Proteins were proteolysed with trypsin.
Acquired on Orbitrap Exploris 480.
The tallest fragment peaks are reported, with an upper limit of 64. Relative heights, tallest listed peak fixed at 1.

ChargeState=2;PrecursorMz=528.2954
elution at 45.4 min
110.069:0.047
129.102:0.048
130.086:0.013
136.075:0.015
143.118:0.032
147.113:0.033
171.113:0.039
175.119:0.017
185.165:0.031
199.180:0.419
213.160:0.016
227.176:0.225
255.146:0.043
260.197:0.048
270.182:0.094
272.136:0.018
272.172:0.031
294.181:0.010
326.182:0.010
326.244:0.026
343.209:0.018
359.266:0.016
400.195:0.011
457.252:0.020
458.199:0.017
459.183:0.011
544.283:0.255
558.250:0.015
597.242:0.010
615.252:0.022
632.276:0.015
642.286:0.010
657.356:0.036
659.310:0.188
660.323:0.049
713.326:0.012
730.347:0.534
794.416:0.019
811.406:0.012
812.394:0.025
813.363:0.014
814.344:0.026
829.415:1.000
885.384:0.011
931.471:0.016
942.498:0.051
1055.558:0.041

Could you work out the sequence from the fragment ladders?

Neutral mass 1054.576 Da (precursor m/z 528.2954, 2+).

Starting from water plus a proton (19.018), the y series reads from the C-terminus:
y1 175.119: +156.101 = R
y2 272.172: +97.053 = P
y3 343.209: +71.037 = A
y4 457.252: +114.043 = N
y5 544.283: +87.031 = S
y6 659.310: +115.027 = D
y7 730.347: +71.037 = A
y8 829.415: +99.068 = V
y9 942.498: +113.083 = L/I
Last y -> MH+ (whole peptide): 113.09 = L/I

Stepping through the b ions from the N-terminus, beginning from a proton (1.007):
b2 227.176: +226.169 = possibly L/I + L/I
b3 326.244: +99.068 = V

Sequence matched: LIVADSNAPR (theoretical mass 1054.577 Da). Note that the steps do not separate L from I.

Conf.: 0.99
Peak labels: int. VA-CO (143.118), int. VA (171.113), y1 (175.119), int. IV-CO (185.165), a2 (199.180), int. IV (213.160), b2 (227.176), y2-NH3 (255.146), y2 (272.172), y3-NH3 (326.182), b3 (326.244), y3 (343.209), y4 (457.252), y5 (544.283), y6-NH3 (642.286), y6 (659.310), y7-NH3 (713.326), y7 (730.347), y8-H2O (811.406), y8-NH3 (812.394), y8 (829.415), y9 (942.498)